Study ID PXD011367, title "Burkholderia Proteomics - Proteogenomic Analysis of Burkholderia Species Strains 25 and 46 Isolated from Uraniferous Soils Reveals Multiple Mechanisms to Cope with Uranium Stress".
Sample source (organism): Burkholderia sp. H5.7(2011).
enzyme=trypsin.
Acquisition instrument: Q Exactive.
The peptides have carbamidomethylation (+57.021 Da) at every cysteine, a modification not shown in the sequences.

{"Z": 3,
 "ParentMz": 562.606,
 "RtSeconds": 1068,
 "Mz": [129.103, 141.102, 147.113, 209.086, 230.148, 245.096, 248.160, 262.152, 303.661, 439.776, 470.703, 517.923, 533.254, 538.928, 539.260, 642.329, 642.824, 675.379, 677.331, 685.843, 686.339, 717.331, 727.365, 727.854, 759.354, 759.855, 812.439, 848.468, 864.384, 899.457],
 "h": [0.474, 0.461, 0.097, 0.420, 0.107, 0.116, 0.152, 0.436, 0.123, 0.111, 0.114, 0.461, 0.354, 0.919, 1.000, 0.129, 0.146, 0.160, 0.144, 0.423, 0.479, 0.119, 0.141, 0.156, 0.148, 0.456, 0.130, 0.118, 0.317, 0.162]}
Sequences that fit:
1) APM(ox)SGNNVSHANNKTK (near certain)
PTMs: oxidation on M3 | Elemental formula: C67H112N24O25S | Explained intensity: 60% | Backbone bonds with an ion: 9 of 15 | Neutral mass: 1684.796 Da
Interpreted peaks:
| m/z | ion |
|---|---|
| 147.11 | y1 |
| 248.16 | y2 |
| 675.38 | y6 |
| 812.44 | y7 |
| 899.46 | y8 |
| 642.33 | y12++ |
| 685.84 | y13++ |
| 759.35 | y14++ |
| 538.93 | y15+++ |
| 129.10 | y1-H2O |
| 230.15 | y2-H2O |
| 677.33 | y13-NH3++ |
| 727.37 | y14-CH4SO++ |
| 141.10 | a2 |
| 539.26 | y15+++ isotope |
| 686.34 | y13++ isotope |